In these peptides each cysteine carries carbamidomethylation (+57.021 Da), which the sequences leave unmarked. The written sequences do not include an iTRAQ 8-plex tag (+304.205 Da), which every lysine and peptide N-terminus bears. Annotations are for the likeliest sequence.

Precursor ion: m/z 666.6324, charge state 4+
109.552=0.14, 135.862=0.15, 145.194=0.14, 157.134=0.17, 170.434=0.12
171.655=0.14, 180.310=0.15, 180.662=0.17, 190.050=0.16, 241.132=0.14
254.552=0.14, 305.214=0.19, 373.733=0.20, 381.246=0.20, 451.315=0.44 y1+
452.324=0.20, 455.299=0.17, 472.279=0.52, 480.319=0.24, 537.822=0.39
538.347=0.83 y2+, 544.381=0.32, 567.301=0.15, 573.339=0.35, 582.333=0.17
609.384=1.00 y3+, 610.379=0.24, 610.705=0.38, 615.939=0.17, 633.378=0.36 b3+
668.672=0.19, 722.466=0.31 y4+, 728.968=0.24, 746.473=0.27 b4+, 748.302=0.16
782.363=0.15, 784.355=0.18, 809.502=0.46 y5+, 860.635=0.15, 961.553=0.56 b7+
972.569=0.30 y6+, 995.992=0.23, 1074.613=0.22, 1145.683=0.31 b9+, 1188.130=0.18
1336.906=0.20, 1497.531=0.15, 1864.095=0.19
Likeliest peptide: NTIIGSAIAIGGTFAYSLASK (99%)
Molecular formula: C107[13C]14H199N29[15N]2O35 | Monoisotopic mass: 2662.5155 Da | Precursor error: -5.6 ppm | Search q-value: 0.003 | Species: Phaeodactylum tricornutum | Neutral mass: 2662.500 Da

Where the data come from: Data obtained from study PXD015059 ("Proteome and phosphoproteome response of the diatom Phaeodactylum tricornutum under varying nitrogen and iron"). This one is from Phaeodactylum tricornutum. Sample conditions: material: cells. Proteins were cut into peptides with trypsin. Note that the instrument was LTQ Orbitrap Velos.